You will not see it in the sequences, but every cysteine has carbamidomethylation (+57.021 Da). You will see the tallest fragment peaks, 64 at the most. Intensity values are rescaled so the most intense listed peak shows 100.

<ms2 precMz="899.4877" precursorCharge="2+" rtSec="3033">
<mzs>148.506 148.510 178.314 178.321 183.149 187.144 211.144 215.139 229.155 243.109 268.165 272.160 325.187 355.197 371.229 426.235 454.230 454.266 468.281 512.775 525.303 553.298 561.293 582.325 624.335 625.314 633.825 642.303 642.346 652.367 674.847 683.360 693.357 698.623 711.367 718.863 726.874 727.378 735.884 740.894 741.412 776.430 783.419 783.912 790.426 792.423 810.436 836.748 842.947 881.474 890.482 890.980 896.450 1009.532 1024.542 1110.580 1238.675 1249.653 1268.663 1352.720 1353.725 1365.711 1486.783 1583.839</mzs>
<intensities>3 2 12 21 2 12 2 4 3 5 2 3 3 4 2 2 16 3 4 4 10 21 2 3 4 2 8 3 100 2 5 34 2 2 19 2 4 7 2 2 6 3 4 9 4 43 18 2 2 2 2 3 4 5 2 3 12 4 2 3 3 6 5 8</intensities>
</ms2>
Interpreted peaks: 1486.783 y13+ | 1583.839 y14+ | 792.423 y14++ | 215.139 b2+ | 896.450 b8+ | 1009.532 b9+ | 1110.580 b10+ | 1238.675 b11+ | 1352.720 b12+ | 740.894 b13++ | 790.426 b14++ | 783.419 y14-H2O++ | 783.912 y14-NH3++ | 187.144 a2+ | 890.482 p-H2O++ | 890.980 p-NH3++ | 1353.725 b12+ isotope
Shortlist:
  TLPPSRDELTKNQVSL (0.99)
PTMs: none; Molecular formula: C77H132N22O27; Error: -1.3 ppm; Intensity explained: 25%; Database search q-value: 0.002

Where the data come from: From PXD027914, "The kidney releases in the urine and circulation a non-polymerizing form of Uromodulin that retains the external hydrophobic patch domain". The sample comes from Homo sapiens. The sample: method: Orbitrap Fusion Lumos, chymotrypsin digest, EThcD. Digestion was done with chymotrypsin. Tandem mass spectra were obtained by HCD.